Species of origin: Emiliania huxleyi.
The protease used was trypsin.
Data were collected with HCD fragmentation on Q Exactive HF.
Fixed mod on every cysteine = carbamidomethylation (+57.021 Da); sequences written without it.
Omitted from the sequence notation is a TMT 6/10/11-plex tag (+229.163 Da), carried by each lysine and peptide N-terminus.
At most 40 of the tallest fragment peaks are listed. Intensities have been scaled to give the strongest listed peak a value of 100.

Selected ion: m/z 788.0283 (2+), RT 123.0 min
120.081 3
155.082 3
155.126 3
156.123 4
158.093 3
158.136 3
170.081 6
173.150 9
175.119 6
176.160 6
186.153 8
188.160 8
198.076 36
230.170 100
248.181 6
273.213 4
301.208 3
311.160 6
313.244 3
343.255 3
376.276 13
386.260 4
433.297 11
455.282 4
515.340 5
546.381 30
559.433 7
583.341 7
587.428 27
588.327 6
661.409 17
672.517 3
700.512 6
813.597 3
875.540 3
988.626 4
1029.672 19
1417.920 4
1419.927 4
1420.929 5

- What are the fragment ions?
  433.297 is y2, 546.381 is y3, 661.409 is y4, 875.540 is y6, 988.626 is y7, 587.428 is b1, 700.512 is b2, 813.597 is b3, 1029.672 is b5, 515.340 is b5^2, 559.433 is a1, 672.517 is a2, 230.170 is intact tag

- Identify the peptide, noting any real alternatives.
  KILTDLKG - near certain

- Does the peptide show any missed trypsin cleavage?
  2 (after K1 and K7).